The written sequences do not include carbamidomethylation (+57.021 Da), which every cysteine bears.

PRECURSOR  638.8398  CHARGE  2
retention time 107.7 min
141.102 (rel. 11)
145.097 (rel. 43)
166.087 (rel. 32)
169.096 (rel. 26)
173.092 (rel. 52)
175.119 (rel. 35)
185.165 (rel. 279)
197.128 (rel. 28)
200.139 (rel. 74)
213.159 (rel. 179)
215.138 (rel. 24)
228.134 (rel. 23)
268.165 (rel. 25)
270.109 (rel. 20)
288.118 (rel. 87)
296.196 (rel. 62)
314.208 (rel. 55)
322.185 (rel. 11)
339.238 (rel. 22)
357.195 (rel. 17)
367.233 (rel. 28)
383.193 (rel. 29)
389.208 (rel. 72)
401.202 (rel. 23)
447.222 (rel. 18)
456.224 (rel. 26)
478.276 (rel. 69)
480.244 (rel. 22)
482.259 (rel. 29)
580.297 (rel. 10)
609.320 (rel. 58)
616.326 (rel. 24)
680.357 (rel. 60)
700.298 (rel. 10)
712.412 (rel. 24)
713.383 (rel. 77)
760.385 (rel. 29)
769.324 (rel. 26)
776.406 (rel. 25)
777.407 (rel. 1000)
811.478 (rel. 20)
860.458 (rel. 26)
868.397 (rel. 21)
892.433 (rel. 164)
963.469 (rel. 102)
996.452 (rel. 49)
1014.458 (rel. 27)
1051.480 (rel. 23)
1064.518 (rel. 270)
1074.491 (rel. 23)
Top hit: VLTADPAMGVFR, 0.99
Modifications: none | Chemical formula: C57H93N15O16S | Cleavages seen: 9 of 11 | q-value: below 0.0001 | Organism: Bdellovibrio bacteriovorus | Observed mass: 1275.665 Da
Annotation:
int. PA-CO: 141.102
int. TA-CO: 145.097
int. PA: 169.096
int. TA: 173.092
y1: 175.119
a2: 185.165
int. LT-H2O: 197.128
b2: 213.159
int. LT: 215.138
int. TAD-H2O: 270.109
int. TAD: 288.118
b3-H2O: 296.196
b3: 314.208
y2: 322.185
b4-H2O: 367.233
y7²⁺: 389.208
int. LTAD: 401.202
int. PAMGV: 456.224
y4: 478.276
b5-H2O: 482.259
y11-H2O²⁺: 580.297
y5: 609.320
y6: 680.357
y7-NH3: 760.385
y7: 777.407
y8: 892.433
y9: 963.469
y10: 1064.518

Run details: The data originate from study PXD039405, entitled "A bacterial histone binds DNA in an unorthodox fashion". Conditions of this sample: organism: Bdellovibrio bacteriovorus; material: cells; extract: whole cell extract; method: Q Exactive, HCD, 120 min gradient. Proteolysis was carried out with trypsin. MS2 fragmentation method: HCD.